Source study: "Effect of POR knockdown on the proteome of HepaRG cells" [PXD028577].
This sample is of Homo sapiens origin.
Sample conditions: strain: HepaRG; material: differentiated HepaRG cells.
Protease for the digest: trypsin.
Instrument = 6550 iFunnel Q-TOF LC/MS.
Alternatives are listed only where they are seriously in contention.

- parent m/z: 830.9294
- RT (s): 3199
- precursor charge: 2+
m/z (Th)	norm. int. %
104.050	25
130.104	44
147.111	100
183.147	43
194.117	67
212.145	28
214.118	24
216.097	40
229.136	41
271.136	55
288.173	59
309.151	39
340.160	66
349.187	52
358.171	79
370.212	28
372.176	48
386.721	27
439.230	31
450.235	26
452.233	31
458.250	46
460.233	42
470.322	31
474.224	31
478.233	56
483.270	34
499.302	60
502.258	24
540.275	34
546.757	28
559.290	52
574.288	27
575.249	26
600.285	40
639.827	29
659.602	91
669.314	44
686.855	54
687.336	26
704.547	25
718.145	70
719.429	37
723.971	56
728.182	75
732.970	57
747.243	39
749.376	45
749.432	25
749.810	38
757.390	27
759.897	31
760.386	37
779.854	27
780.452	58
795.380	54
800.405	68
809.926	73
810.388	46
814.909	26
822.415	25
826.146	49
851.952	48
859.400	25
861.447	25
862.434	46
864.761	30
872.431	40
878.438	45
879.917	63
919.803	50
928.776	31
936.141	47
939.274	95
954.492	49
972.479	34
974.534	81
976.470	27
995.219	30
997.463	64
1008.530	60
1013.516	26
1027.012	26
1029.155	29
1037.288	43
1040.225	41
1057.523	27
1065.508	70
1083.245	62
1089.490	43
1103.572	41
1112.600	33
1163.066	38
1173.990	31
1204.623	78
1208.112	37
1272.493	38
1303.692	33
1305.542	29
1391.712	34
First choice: [Carbamyl]-VAGSVTELIQAAEAMK (0.85)
Molecular formula: C70H121N19O25S | Theoretical neutral mass: 1659.8502 Da | Protein match: Talin-1 (TLN1, Q9Y490) | Position in protein: 2276-2291 | Organism: Homo sapiens | Measured neutral mass: 1659.844 Da
Matched peaks: y1+ +K at 147.111 | y3+ +AM at 349.187 | y4+ +E at 478.233 | y8+ at 861.447 | y9+ +L at 974.534 | y10+ +E at 1103.572 | y11+ +T at 1204.623 | y12+ +V at 1303.692 | y15++ +AGS at 759.897 | b2+ +[Carbamyl]-VA at 214.118 | b3+ +G at 271.136 | b4+ +S at 358.171 | b7+ +VTE at 687.336 | b8+ +L at 800.405 | b11+ +IQA at 1112.600 | y13-H2O++ at 686.855 | b4-H2O+ at 340.160 | b5-H2O+ at 439.230 | b6-H2O+ at 540.275 | b7-H2O+ at 669.314 | prec-NH3++ at 822.415 | AGS internal at 216.097